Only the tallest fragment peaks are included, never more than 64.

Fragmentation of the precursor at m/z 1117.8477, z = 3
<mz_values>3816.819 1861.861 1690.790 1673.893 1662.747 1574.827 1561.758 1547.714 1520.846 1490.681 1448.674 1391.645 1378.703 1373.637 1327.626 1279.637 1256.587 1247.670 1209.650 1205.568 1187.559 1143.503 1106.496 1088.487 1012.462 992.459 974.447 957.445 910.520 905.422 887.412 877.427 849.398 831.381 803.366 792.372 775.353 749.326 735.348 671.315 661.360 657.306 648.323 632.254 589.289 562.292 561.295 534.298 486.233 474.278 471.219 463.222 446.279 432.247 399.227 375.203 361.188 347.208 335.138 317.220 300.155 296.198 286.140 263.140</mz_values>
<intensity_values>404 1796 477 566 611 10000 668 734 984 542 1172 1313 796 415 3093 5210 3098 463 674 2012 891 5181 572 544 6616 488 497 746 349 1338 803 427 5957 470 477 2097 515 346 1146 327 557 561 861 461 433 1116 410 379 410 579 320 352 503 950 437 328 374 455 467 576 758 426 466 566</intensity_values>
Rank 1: GIGFVDC[+57.0215]GVSGGVWGLENGYALMYGGSSEDVAK
Match confidence: very high, 99%
PTMs: carbamidomethylation on C7; Chemical formula: C147H219N37O49S2; Monoisotopic mass: 3350.5224 Da; Mass error: -0.3 ppm; Intensity explained: 64%; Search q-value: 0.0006; Protein match: 6-phosphogluconate dehydrogenase, decarboxylating (gnd, A0ABY3Z2N1); Residues: 103-135; Protein's organism: Streptomyces rimosus; Order not fixed by the main ion series: G1-F4, D6-C7, G8-V9, V31-K33
Peaks accounted for: y10 at 1012.462, y9 at 849.398, y11 at 1143.503, y12 at 1256.587, y13 at 1327.626, y8 at 792.372, b13 at 1205.568, b19 at 1861.861, b9 at 905.422, b14 at 1391.645, b15 at 1448.674, y7 at 735.348, y4 at 432.247, b13-H2O at 1187.559, y6 at 648.323, b9-H2O at 887.412, int GLE at 300.155, y15 at 1547.714, b16 at 1561.758, b5 at 474.278, y3 at 317.220, b12 at 1106.496, b12-H2O at 1088.487, y14 at 1490.681, y8-NH3 at 775.353, a5 at 446.279, b10-H2O at 974.447, b10 at 992.459, b17 at 1690.790, y16++ at 831.381, int NGY at 335.138, int DVA at 286.140, a4 at 347.208, a9 at 877.427, b14-H2O at 1373.637, y5 at 561.295, int WGLE at 486.233, b7 at 749.326, b4 at 375.203

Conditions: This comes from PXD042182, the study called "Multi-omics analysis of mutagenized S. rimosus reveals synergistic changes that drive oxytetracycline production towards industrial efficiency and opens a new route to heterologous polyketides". The sample material stems from Streptomyces rimosus subsp. rimosus. Enzymatic digestion was performed using trypsin. Run on Q Exactive HF. Fragment m/z values are singly charged equivalents where a charge could be assigned, and as recorded otherwise.